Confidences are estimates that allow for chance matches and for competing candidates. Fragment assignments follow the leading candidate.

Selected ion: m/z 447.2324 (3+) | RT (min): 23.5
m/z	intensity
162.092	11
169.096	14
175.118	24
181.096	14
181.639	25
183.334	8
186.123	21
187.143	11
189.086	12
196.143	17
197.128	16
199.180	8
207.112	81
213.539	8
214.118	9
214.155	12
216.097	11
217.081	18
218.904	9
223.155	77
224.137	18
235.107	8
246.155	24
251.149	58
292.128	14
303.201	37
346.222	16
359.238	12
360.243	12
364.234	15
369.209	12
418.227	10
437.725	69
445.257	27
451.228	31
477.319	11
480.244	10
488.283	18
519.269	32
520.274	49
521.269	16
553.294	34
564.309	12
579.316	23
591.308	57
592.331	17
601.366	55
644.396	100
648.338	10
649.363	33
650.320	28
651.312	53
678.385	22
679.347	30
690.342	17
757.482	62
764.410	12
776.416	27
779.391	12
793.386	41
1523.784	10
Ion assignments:
mz,ion
175.118,y1
591.308,y5
776.416,y6
445.257,y7++
553.294,y9++
235.107,b2
207.112,a2
Assignment: SFSEIK(cam)SSLER
Estimated confidence: more likely than not, 75%

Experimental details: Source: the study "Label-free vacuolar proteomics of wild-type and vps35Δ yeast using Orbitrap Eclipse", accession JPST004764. The analysed material came from Saccharomyces cerevisiae. Sample conditions: strain: BY4741; material: isolated vacuoles; genotype: vps35 deletion; time: stationary phase. The peptides come from proteins digested with trypsin. Data were collected with HCD fragmentation on Orbitrap Eclipse.